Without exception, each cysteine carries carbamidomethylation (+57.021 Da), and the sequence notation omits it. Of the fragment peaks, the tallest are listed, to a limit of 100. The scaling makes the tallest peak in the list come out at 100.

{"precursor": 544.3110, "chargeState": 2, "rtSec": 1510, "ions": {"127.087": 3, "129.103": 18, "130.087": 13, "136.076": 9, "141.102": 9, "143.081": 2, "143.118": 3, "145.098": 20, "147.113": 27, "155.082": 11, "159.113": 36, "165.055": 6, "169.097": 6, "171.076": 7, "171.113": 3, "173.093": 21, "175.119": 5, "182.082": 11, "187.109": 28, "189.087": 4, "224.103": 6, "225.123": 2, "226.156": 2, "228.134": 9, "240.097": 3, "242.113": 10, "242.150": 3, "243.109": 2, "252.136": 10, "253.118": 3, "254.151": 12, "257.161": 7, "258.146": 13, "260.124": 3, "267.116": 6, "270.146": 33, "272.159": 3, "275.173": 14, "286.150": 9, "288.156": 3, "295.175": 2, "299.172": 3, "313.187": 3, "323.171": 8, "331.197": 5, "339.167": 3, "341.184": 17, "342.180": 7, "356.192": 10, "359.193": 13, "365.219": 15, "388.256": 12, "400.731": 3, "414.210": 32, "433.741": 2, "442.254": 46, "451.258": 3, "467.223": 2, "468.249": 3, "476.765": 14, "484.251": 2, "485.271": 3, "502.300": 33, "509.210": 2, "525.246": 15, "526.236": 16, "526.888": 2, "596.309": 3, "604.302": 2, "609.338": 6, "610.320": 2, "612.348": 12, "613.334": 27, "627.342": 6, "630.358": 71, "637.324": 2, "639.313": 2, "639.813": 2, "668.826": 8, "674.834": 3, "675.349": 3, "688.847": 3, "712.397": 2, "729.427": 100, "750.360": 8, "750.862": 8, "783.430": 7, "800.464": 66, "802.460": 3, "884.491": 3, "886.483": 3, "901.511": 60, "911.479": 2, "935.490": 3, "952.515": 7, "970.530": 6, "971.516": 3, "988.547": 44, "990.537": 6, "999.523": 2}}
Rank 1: VSTAVQNLQK (0.99)
PTMs: none
Calculated monoisotopic mass: 1086.6033 Da
Precursor error: +3.8 ppm
Explained intensity: 75%
Protein: Vacuolar protein sorting-associated protein VTA1 homolog (VTA1, Q9NP79)
Measured neutral mass: 1086.607 Da
Interpreted peaks: y6 = 729.43; y5 = 630.36; y7 = 800.46; y8 = 901.51; y8-H2O^2 = 442.25; y9 = 988.55; a2 = 159.11; y4 = 502.30; b3-H2O = 270.15; b2 = 187.11; y5-NH3 = 613.33; y1 = 147.11; TA internal = 173.09; TA-CO internal = 145.10; y1-H2O = 129.10; b4-H2O = 341.18; y6^2 = 365.22; y2 = 275.17; y2-NH3 = 258.15; y1-NH3 = 130.09; b4 = 359.19; TAV-H2O internal = 254.15; y3 = 388.26; TA-H2O internal = 155.08; STA-H2O internal = 242.11; QNL internal = 356.19; VQ internal = 228.13; y2-H2O = 257.16; y7-NH3 = 783.43; VQN internal = 342.18; ST-H2O internal = 171.08; y9-H2O = 970.53; b2-H2O = 169.10; a4 = 331.20; ST internal = 189.09; STA internal = 260.12; y4-NH3 = 485.27; AVQ internal = 299.17; b3 = 288.16; AV internal = 171.11; y7^2 = 400.73; y9-NH3 = 971.52; AV-CO internal = 143.12; y8-NH3 = 884.49; TAV internal = 272.16; y8^2 = 451.26; LQ internal = 242.15; QNLQ internal = 484.25; QN internal = 243.11; y6-NH3 = 712.40

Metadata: Sample source (organism): Homo sapiens. Fragmentation technique: HCD.